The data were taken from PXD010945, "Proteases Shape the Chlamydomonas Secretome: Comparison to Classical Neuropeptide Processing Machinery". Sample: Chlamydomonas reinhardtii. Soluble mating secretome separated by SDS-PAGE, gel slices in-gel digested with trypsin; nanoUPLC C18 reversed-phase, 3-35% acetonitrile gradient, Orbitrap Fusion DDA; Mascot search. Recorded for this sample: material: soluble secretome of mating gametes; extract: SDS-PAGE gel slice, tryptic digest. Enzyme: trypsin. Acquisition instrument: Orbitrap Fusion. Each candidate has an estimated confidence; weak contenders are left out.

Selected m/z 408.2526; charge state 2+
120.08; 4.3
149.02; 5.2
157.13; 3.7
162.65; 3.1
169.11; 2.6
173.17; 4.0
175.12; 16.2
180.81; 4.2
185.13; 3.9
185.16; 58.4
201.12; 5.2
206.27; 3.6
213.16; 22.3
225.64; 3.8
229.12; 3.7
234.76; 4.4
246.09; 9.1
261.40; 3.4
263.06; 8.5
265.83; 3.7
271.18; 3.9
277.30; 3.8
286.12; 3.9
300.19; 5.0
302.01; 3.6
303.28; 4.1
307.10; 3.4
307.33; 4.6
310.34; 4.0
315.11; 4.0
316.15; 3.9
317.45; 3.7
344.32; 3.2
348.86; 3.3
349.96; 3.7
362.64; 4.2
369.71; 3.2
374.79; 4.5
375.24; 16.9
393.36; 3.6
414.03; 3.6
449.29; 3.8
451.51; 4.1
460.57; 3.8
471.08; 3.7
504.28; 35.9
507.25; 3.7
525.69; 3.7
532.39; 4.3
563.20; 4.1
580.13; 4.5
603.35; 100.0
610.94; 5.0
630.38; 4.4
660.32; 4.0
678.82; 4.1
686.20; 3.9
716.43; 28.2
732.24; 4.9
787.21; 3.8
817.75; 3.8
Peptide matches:
* VLVESIR | confident, 98%
Modified residues: none
Molecular formula: C36H66N10O11
Theoretical neutral mass: 814.4913 Da
Intensity explained: 59%
Bonds covered: 5 of 6
Annotation:
120.08; 4.3 none
149.02; 5.2 none
157.13; 3.7 none
162.65; 3.1 none
169.11; 2.6 none
173.17; 4.0 none
175.12; 16.2 y1
180.81; 4.2 none
185.13; 3.9 none
185.16; 58.4 a2
201.12; 5.2 internal SI
206.27; 3.6 none
213.16; 22.3 b2
225.64; 3.8 none
229.12; 3.7 internal VE
234.76; 4.4 none
246.09; 9.1 none
261.40; 3.4 none
263.06; 8.5 none
265.83; 3.7 none
271.18; 3.9 y2-NH3
277.30; 3.8 none
286.12; 3.9 none
300.19; 5.0 none
302.01; 3.6 none
303.28; 4.1 none
307.10; 3.4 none
307.33; 4.6 none
310.34; 4.0 none
315.11; 4.0 none
316.15; 3.9 internal VES
317.45; 3.7 none
344.32; 3.2 none
348.86; 3.3 none
349.96; 3.7 none
362.64; 4.2 none
369.71; 3.2 none
374.79; 4.5 none
375.24; 16.9 y3
393.36; 3.6 none
414.03; 3.6 none
449.29; 3.8 none
451.51; 4.1 none
460.57; 3.8 none
471.08; 3.7 none
504.28; 35.9 y4
507.25; 3.7 none
525.69; 3.7 none
532.39; 4.3 none
563.20; 4.1 none
580.13; 4.5 none
603.35; 100.0 y5
610.94; 5.0 none
630.38; 4.4 none
660.32; 4.0 none
678.82; 4.1 none
686.20; 3.9 none
716.43; 28.2 y6
732.24; 4.9 none
787.21; 3.8 none
817.75; 3.8 none